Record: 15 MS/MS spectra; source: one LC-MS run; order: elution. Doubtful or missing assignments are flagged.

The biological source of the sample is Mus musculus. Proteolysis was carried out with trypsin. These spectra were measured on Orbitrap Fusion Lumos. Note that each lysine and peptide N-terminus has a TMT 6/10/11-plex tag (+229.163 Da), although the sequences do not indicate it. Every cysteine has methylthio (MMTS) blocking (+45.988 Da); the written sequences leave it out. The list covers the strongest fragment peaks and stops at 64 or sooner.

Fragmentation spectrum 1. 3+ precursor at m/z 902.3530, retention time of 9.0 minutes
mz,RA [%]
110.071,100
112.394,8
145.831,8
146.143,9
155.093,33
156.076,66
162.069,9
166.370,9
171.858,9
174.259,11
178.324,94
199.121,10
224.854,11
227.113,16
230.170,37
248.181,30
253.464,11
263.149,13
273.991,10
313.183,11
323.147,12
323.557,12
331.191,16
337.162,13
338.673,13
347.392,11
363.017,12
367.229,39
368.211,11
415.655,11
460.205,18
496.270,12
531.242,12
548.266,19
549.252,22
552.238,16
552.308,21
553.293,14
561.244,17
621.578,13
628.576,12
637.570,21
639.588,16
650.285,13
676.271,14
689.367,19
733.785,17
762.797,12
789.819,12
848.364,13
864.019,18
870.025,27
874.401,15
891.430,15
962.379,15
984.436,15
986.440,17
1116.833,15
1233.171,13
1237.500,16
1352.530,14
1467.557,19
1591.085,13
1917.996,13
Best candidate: HQGHSDDDDDDGVS(+79.97)TEHGHQAH
P(correct): 0.45
Next best: HQGHSDDDDDDGVST(+79.97)EHGHQAH, 0.40
Marked peaks, taking the likeliest candidate: 110.071 [immonium H], 156.076 [y1], 227.113 [y2], 230.170 [tag ion], 323.147 [internal QGH], 337.162 [y3-18], 367.229 [b1], 460.205 [internal HGHQ], 549.252 [y5], 552.238 [b8-18(2+)], 552.308 [b3], 561.244 [b8(2+)], 676.271 [b10(2+)], 689.367 [b4], 733.785 [b11(2+)], 874.401 [b6-17], 891.430 [b6]

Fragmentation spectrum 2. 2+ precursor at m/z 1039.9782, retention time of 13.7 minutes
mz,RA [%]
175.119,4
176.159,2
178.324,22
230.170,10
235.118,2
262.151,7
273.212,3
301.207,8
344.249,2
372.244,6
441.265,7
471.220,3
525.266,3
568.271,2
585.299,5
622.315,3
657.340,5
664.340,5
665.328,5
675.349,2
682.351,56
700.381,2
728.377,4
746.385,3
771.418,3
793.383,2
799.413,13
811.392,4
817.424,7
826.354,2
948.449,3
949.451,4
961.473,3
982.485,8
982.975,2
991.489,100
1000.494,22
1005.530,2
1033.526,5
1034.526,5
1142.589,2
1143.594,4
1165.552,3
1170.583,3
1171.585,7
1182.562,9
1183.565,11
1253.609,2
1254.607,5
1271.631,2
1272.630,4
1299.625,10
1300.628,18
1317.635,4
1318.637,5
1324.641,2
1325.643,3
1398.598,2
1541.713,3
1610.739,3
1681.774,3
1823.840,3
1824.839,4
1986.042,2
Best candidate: AASS(+79.97)EAAPHHQ(+0.98)PPPESR
P(correct): 0.90
Marked peaks: 175.119 [y1], 230.170 [tag ion], 262.151 [y2], 273.212 [a1], 301.207 [b1], 344.249 [a2], 372.244 [b2], 441.265 [b3-18], 471.220 [y4-17], 568.271 [y5-17], 585.299 [y5], 657.340 [b5-98], 664.340 [y6-18], 665.328 [y6-17], 682.351 [y6], 728.377 [b6-98], 793.383 [y7-18], 799.413 [b7-98], 811.392 [y7], 826.354 [b6], 948.449 [y8], 1033.526 [b9-98], 1034.526 [b9-98 isotope], 1170.583 [b10-98], 1182.562 [y10], 1183.565 [y10 isotope], 1253.609 [y11], 1299.625 [b11-98], 1324.641 [y12], 1325.643 [y12 isotope]

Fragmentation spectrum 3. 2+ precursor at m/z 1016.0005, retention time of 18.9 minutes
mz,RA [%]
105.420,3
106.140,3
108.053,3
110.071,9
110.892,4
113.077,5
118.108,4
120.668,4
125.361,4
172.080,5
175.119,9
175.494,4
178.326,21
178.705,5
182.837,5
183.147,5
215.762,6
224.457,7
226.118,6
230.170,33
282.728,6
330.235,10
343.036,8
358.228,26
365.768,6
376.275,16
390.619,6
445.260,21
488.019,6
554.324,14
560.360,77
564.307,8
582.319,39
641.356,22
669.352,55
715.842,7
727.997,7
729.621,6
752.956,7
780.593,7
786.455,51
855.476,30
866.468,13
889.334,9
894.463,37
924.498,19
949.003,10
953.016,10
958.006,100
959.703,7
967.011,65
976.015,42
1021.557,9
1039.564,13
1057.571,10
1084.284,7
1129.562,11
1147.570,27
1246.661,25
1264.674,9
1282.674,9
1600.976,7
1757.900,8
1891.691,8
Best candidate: QSHSPQPSS(+79.97)PEPSK
P(correct): 0.95
Marked peaks: 110.071 [immonium H], 226.118 [internal PQ], 230.170 [tag ion], 330.235 [a1], 358.228 [b1], 376.275 [y1], 445.260 [b2], 554.324 [a3], 560.360 [y3], 564.307 [b3-18], 582.319 [b3], 641.356 [a4], 669.352 [b4], 786.455 [y5], 855.476 [y6-98], 866.468 [a6], 894.463 [b6], 967.011 [p-98(2+)], 1039.564 [y8-98], 1147.570 [b9-98], 1264.674 [y10-98]

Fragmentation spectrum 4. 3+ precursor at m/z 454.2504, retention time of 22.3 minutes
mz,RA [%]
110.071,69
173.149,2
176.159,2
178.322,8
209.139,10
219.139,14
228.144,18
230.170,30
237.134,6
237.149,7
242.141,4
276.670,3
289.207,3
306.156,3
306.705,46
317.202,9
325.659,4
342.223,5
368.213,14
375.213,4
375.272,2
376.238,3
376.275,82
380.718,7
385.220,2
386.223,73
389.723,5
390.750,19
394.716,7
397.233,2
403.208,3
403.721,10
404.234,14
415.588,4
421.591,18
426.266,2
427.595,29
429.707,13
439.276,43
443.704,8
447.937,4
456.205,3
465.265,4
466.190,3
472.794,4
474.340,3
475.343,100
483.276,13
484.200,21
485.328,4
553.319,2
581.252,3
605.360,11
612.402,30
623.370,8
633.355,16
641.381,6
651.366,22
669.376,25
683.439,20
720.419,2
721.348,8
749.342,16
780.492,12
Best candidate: SS(+79.97)PPAHVK
P(correct): 0.98
Marked peaks: 110.071 [immonium H], 209.139 [internal HV-28], 230.170 [tag ion], 237.134 [internal HV], 289.207 [a1], 306.156 [internal PAH], 306.705 [y3(2+)], 317.202 [b1], 342.223 [y4(2+)], 376.275 [y1], 386.223 [b2-98], 390.750 [y5(2+)], 394.716 [b6-98(2+)], 403.208 [internal PPAH], 421.591 [p-98(3+)], 439.276 [y6(2+)], 443.704 [b6(2+)], 456.205 [a2], 466.190 [b2-18], 475.343 [y2], 483.276 [b3-98], 484.200 [b2], 581.252 [b3], 612.402 [y3], 651.366 [b5-98], 683.439 [y4], 721.348 [a5], 749.342 [b5], 780.492 [y5]

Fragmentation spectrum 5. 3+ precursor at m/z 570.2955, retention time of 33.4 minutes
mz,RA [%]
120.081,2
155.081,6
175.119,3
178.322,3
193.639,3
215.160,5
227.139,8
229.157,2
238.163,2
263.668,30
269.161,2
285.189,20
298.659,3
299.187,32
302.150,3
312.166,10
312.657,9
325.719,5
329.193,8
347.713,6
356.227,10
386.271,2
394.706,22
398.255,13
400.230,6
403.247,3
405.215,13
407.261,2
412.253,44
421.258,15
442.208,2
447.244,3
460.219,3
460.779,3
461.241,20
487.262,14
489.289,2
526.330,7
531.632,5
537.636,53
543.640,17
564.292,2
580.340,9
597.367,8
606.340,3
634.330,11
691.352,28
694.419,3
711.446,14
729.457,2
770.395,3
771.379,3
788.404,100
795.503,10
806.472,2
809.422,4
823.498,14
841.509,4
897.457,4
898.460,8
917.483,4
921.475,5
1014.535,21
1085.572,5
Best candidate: no peptide assigned

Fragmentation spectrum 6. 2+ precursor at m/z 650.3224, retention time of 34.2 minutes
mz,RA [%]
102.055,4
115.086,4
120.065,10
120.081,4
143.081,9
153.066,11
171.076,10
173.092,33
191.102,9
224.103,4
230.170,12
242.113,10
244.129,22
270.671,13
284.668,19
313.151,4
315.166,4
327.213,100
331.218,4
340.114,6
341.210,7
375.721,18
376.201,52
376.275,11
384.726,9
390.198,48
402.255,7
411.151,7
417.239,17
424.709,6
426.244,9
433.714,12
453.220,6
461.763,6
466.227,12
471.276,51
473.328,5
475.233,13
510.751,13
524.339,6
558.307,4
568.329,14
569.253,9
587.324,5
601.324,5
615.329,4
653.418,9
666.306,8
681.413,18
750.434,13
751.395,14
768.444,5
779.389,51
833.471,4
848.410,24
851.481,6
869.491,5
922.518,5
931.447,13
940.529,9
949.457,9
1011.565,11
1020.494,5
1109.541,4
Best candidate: TAS(+79.97)PLSTAAAT
P(correct): 0.99
Marked peaks: 102.055 [y1-18], 120.065 [y1], 173.092 [y2-18], 191.102 [y2], 230.170 [tag ion], 244.129 [y3-18], 315.166 [y4-18], 331.218 [b1], 402.255 [b2], 471.276 [b3-98], 568.329 [b4-98], 569.253 [b3], 666.306 [b4], 681.413 [b5-98], 751.395 [a5], 768.444 [b6-98], 779.389 [b5], 848.410 [b6-18], 869.491 [b7-98], 940.529 [b8-98], 949.457 [b7-18], 1011.565 [b9-98], 1020.494 [b8-18], 1109.541 [b9]

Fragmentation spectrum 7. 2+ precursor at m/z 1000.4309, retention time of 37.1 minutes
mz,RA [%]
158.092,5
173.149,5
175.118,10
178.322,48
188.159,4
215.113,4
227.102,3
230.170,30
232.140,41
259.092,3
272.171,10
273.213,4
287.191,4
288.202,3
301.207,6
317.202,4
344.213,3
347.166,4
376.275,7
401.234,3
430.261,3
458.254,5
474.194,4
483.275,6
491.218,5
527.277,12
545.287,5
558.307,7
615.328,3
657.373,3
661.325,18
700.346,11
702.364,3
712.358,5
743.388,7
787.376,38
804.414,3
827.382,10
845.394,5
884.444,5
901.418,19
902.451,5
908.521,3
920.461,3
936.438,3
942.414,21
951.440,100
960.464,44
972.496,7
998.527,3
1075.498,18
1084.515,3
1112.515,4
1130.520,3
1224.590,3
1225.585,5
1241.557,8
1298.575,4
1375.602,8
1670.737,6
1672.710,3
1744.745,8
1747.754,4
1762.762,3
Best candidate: GGGGS(+79.97)GQDN(+0.98)GLEGLGSDGR
P(correct): 0.90
Marked peaks: 158.092 [y1-17], 175.118 [y1], 215.113 [y2-17], 230.170 [tag ion], 232.140 [y2], 287.191 [b1], 344.213 [b2], 347.166 [y3], 401.234 [b3], 430.261 [a4], 458.254 [b4], 474.194 [y5-17], 491.218 [y5], 527.277 [b5-98], 661.325 [y7], 712.358 [b7-98], 827.382 [b8-98], 942.414 [b9-98], 951.440 [p-98(2+)], 960.464 [y10], 1075.498 [y11], 1112.515 [b11-98], 1241.557 [b12-98], 1298.575 [b13-98], 1375.602 [y14], 1670.737 [b17-98]

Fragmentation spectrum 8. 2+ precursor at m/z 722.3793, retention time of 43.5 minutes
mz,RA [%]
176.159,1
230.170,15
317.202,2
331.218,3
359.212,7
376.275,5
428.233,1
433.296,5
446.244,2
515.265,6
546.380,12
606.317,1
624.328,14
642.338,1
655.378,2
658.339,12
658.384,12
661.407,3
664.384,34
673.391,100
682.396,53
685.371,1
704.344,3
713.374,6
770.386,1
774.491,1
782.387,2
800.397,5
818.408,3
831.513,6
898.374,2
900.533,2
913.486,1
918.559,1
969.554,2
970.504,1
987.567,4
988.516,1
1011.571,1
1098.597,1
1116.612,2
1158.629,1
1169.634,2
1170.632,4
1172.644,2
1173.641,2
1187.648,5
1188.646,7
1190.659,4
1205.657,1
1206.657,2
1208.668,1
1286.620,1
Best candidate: ES(+79.97)SGLN(+0.98)LGK
P(correct): 0.90
Marked peaks: 230.170 [tag ion], 331.218 [a1], 359.212 [b1], 376.275 [y1], 428.233 [b2-98], 433.296 [y2], 515.265 [b3-98], 546.380 [y3], 661.407 [y4], 673.391 [p-98(2+)], 685.371 [b5-98], 713.374 [p-18(2+)], 774.491 [y5], 800.397 [b6-98], 831.513 [y6], 898.374 [b6], 900.533 [y7-18], 913.486 [b7-98], 970.504 [b8-98], 987.567 [y8-98]

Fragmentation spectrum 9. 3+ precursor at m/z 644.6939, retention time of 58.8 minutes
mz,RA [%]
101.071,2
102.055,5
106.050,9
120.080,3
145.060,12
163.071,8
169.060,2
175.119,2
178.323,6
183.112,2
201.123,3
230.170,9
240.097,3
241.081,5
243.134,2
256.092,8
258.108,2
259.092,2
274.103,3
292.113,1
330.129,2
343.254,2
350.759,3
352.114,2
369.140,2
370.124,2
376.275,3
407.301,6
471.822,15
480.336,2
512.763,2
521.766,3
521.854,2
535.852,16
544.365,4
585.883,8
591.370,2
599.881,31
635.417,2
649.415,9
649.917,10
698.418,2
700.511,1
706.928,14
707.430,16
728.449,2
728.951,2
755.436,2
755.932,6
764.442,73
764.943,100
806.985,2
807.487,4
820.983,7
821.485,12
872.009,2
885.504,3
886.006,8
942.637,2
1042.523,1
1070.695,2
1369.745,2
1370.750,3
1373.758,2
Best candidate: IKLEQQVDDLEGS
P(correct): 0.99
Marked peaks: 101.071 [immonium Q], 102.055 [immonium E], 106.050 [y1], 145.060 [y2-18], 163.071 [y2], 230.170 [tag ion], 240.097 [internal EQ-18], 243.134 [internal LE], 258.108 [internal EQ], 274.103 [y3-18], 292.113 [y3], 330.129 [internal VDD], 343.254 [b1], 350.759 [b2(2+)], 407.301 [b3(2+)], 471.822 [b4(2+)], 535.852 [b5(2+)], 591.370 [b6-17(2+)], 599.881 [b6(2+)], 649.415 [b7(2+)], 649.917 [b7(2+) isotope], 698.418 [b8-17(2+)], 700.511 [b2], 706.928 [b8(2+)], 707.430 [b8(2+) isotope], 728.449 [internal KLEQ], 755.436 [b9-18(2+)], 755.932 [b9-17(2+)], 764.442 [b9(2+)], 764.943 [b9(2+) isotope], 820.983 [b10(2+)], 821.485 [b10(2+) isotope], 885.504 [b11(2+)], 942.637 [b4], 1070.695 [b5]

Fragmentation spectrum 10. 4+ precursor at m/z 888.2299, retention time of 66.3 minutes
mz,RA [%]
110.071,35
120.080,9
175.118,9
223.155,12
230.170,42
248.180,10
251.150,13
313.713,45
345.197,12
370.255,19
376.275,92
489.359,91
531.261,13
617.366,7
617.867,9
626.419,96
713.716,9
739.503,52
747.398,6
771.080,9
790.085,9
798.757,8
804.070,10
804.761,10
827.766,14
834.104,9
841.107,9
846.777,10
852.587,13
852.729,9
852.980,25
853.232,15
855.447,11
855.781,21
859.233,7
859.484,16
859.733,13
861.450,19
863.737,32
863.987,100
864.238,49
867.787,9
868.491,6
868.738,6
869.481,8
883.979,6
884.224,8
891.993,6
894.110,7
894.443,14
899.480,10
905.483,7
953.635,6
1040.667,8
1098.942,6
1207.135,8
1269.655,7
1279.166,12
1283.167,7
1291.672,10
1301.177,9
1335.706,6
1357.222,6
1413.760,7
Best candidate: DGEPLKQT(+79.97)TRVN(+0.98)VEETATSTILHIK selected as M+1
P(correct): 0.20
Next best: DGEPLKQTT(+79.97)RVNVEETATSTILHIK selected as M+2, 0.20; DGEPLKQT(+79.97)TRVNVEETATSTILHIK selected as M+2, 0.15; DGEPLKQ(+0.98)T(+79.97)TRVNVEETATSTILHIK selected as M+1, 0.10; something unlisted, 0.35
Marked peaks, taking the likeliest candidate: 110.071 [immonium H], 223.155 [internal LH-28], 230.170 [tag ion], 251.150 [internal LH], 313.713 [y3(2+)], 345.197 [b1], 370.255 [y4(2+)], 376.275 [y1], 489.359 [y2], 531.261 [b3], 626.419 [y3], 739.503 [y4], 852.587 [y5], 953.635 [y6], 1040.667 [y7]

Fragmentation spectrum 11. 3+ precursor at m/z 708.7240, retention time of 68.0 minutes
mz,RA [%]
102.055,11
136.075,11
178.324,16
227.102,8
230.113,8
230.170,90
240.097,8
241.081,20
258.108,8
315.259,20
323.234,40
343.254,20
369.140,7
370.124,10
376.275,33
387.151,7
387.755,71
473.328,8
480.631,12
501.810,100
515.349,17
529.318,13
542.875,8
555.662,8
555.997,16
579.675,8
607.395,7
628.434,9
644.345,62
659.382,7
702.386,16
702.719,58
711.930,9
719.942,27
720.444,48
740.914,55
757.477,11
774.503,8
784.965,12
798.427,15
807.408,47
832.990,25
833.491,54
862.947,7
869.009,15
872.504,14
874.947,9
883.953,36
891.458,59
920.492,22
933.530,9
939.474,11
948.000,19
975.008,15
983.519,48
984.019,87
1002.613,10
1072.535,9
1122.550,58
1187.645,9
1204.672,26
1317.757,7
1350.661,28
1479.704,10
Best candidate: IGEDYISDLDQ(+0.98)LRK
P(correct): 0.98
Marked peaks: 102.055 [immonium E], 136.075 [immonium Y], 230.170 [tag ion], 315.259 [a1], 323.234 [y3(2+)], 343.254 [b1], 376.275 [y1], 387.755 [y4(2+)], 501.810 [y6(2+)], 515.349 [y2-17], 529.318 [b3], 628.434 [y3-17], 644.345 [b4], 659.382 [y9(2+)], 702.719 [p-18(3+)], 740.914 [y10(2+)], 757.477 [y4-17], 774.503 [y4], 798.427 [y11(2+)], 807.408 [b5], 862.947 [y12(2+)], 872.504 [y5-17], 874.947 [b13(2+)], 891.458 [y13(2+)], 920.492 [b6], 1002.613 [y6], 1122.550 [b8], 1187.645 [y8-17], 1204.672 [y8], 1317.757 [y9], 1350.661 [b10], 1479.704 [b11]

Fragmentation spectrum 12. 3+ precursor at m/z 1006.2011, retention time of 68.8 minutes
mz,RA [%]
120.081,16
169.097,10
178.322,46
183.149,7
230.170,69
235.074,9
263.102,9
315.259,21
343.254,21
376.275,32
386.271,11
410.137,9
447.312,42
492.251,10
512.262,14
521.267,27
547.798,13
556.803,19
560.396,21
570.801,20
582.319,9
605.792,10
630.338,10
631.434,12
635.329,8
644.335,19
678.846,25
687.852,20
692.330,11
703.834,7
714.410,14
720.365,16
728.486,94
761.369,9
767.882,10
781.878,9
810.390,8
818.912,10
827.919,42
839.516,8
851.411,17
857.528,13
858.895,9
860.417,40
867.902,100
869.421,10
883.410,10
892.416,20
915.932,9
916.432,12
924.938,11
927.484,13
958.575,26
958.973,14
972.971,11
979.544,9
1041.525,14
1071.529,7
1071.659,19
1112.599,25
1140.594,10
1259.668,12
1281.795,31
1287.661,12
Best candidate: ICAENKY(+79.97)GVGDPILTEPAIAK selected as M+1
P(correct): 0.99
Marked peaks: 169.097 [internal PA], 230.170 [tag ion], 315.259 [a1], 343.254 [b1], 376.275 [y1], 447.312 [y2], 492.251 [b2], 560.396 [y3], 582.319 [b6(2+)], 631.434 [y4], 692.330 [b4], 703.834 [b7(2+)], 728.486 [y5], 781.878 [b9(2+)], 810.390 [b10(2+)], 839.516 [y6-18], 857.528 [y6], 858.895 [b11-18(2+)], 867.902 [b11(2+)], 916.432 [b12(2+)], 958.575 [y7], 972.971 [b13(2+)], 1071.529 [b15-17(2+)], 1071.659 [y8], 1281.795 [y10]

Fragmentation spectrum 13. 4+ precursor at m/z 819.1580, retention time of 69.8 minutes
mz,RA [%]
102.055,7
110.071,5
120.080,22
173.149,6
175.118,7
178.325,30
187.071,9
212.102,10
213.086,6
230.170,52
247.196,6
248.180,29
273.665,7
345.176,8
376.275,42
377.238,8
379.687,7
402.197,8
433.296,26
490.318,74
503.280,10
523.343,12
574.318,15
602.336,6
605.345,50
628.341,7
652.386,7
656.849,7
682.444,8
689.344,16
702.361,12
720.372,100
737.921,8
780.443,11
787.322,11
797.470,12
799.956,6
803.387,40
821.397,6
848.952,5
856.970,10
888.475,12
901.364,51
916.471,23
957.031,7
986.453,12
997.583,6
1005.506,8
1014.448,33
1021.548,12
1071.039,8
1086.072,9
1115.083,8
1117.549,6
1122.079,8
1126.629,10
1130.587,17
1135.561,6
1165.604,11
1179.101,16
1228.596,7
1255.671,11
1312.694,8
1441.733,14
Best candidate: FGS(+79.97)ADNIPNLKDSLEEGQ(+0.98)VDDGGK
P(correct): 0.85
Next best: something unlisted, 0.15
Marked peaks: 102.055 [immonium E], 120.080 [immonium F], 187.071 [internal AD], 212.102 [internal PN], 230.170 [tag ion], 376.275 [y1], 377.238 [b1], 433.296 [y2], 490.318 [y3], 503.280 [b3-98], 574.318 [b4-98], 605.345 [y4], 682.444 [internal PNLK], 689.344 [b5-98], 702.361 [y5-18], 720.372 [y5], 787.322 [b5], 797.470 [internal PNLKD], 803.387 [b6-98], 856.970 [b12-98(2+)], 901.364 [b6], 916.471 [b7-98], 957.031 [b14-98(2+)], 986.453 [a7], 1005.506 [y8], 1014.448 [b7], 1021.548 [b15-98(2+)], 1086.072 [b16-98(2+)], 1122.079 [y17-17(2+)], 1130.587 [y17(2+)], 1179.101 [b18-98(2+)]

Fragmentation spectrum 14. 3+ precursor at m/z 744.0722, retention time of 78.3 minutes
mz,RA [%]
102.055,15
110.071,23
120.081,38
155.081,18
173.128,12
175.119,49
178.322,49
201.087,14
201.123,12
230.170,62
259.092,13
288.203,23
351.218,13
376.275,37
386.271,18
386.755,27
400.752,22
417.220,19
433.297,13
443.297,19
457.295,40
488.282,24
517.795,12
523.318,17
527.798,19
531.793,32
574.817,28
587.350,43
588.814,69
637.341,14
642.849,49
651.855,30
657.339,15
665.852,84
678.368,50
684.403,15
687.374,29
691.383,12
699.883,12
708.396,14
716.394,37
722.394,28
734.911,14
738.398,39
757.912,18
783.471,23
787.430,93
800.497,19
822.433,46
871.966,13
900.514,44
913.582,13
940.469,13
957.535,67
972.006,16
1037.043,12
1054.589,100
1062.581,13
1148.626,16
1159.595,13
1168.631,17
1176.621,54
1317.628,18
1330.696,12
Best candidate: RW(+15.99)LVLCNPGLAEVIAER
P(correct): 0.75
Next best: something unlisted, 0.25
Marked peaks: 102.055 [immonium E], 155.081 [internal PG], 175.119 [y1], 201.087 [internal AE], 230.170 [tag ion], 351.218 [b3(2+)], 386.271 [b1], 400.752 [b4(2+)], 457.295 [b5(2+)], 488.282 [y4], 527.798 [y10(2+)], 531.793 [b6(2+)], 587.350 [y5], 588.814 [b7(2+)], 637.341 [b8(2+)], 657.339 [b9-17(2+)], 665.852 [b9(2+)], 684.403 [b3-17], 716.394 [y6], 722.394 [b10(2+)], 738.398 [p-17(3+)], 757.912 [b11(2+)], 783.471 [b4-17], 787.430 [y7], 800.497 [b4], 822.433 [b12(2+)], 871.966 [b13(2+)], 900.514 [y8], 913.582 [b5], 957.535 [y9], 1054.589 [y10], 1062.581 [b6], 1148.626 [a7], 1159.595 [b7-17], 1168.631 [y11], 1176.621 [b7], 1317.628 [y12], 1330.696 [b9]

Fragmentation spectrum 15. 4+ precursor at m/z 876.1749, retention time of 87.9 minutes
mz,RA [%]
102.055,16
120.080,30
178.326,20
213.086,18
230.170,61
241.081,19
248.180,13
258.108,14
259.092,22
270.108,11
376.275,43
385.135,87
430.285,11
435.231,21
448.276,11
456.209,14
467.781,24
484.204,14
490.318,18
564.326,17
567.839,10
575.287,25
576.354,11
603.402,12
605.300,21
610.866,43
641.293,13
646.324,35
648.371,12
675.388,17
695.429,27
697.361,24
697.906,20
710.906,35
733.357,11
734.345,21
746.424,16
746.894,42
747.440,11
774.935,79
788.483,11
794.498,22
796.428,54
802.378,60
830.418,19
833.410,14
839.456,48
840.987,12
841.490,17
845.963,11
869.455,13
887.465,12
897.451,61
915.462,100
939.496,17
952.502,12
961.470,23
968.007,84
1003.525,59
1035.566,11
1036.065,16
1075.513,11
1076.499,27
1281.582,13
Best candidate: SEEASS(+79.97)LPN(+0.98)GDVAGEAEGAAEGTEKAEK
P(correct): 0.45
Next best: SEEASS(+79.97)LPNGDVAGEAEGAAEGTEKAEK selected as M+1, 0.40; SEEAS(+79.97)SLPNGDVAGEAEGAAEGTEKAEK selected as M+1, 0.05
Marked peaks, taking the likeliest candidate: 102.055 [immonium E], 213.086 [internal PN(+0.98)], 230.170 [tag ion], 241.081 [internal EE-18], 258.108 [internal AGE], 259.092 [internal EE], 270.108 [internal PN(+0.98)G], 376.275 [y1], 385.135 [internal PN(+0.98)GD], 484.204 [internal PN(+0.98)GDV], 575.287 [b3], 576.354 [y3], 610.866 [y7(2+)], 646.324 [b4], 675.388 [y8(2+)], 710.906 [y9(2+)], 733.357 [b5], 746.424 [y10(2+)], 774.935 [y11(2+)], 802.378 [b6-98], 830.418 [y21(3+)], 839.456 [y12(2+)], 915.462 [b7-98], 939.496 [y14(2+)], 968.007 [y15(2+)], 1003.525 [y16(2+)]